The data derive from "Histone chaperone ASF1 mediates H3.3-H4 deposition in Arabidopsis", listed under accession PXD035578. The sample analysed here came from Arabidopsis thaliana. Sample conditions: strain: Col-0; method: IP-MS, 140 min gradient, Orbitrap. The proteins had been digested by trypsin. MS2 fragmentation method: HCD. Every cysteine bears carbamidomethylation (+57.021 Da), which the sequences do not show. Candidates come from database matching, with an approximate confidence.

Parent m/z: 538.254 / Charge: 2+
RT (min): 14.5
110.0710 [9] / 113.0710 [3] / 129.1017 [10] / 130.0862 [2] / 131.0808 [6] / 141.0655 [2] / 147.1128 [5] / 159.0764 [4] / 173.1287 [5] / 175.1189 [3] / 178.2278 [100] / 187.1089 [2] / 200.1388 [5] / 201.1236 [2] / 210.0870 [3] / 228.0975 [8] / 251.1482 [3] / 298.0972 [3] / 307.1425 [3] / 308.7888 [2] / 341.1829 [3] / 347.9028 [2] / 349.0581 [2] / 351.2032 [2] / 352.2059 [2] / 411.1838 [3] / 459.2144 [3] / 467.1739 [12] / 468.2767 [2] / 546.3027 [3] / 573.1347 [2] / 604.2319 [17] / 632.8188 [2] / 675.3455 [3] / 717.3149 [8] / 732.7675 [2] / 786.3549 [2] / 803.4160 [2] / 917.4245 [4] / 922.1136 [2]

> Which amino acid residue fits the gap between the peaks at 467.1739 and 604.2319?
Taking the difference yields 137.0580, in agreement with histidine (H), residue mass 137.0589.

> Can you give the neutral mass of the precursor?
From (m/z − 1.00728) × 2 we get 1074.493 Da.

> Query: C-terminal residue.
It is lysine (K).

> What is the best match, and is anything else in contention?
  GTSLLHCCK: confident

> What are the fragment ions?
147.11: y1 +K
307.14: y2 +C
467.17: y3 +C
604.23: y4 +H
717.31: y5 +L
917.42: y7 +SL
459.21: y7^2
159.08: b2 +GT
129.10: y1-H2O
130.09: y1-NH3
141.07: b2-H2O
228.10: b3-H2O
341.18: b4-H2O
131.08: a2
110.07: H immonium

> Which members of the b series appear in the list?
b2.

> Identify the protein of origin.
Protein GRIM REAPER (GRI, Q9LNN7), residues 98 to 106 (other genes whose proteins hold it: 1).

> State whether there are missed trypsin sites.
The peptide contains none.

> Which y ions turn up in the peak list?
y1, y2, y3, y4, y5 and y7.